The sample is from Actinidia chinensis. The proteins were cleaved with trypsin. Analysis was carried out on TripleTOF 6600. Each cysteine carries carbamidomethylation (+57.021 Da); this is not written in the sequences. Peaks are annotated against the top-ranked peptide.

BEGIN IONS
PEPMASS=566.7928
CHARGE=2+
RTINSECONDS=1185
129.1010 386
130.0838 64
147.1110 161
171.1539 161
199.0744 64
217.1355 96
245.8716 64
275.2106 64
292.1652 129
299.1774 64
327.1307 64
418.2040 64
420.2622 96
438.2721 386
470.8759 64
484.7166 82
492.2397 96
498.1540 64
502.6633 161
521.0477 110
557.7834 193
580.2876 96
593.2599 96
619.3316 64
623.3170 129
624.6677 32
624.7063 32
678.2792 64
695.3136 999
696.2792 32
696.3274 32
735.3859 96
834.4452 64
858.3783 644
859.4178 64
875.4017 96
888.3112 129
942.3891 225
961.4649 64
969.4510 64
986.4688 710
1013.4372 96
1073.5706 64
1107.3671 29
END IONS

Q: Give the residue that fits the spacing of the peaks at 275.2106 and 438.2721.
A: The residue mass of tyrosine (Y) is 163.0633, which matches the gap of 163.0615.

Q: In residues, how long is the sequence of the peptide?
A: 8 residues.

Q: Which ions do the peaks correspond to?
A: 147.1110 = y1 +K | 275.2106 = y2 +K | 438.2721 = y3 +Y | 580.2876 = b4 | 695.3136 = b5 +D | 858.3783 = b6 +Y | 986.4688 = b7 +K | 129.1010 = y1-H2O | 130.0838 = y1-NH3 | 420.2622 = y3-H2O | 678.2792 = b5-NH3 | 969.4510 = b7-NH3 | 557.7834 = precursor-H2O++ | 292.1652 = YK internal

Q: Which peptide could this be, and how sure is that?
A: RFFEDYKK [98%]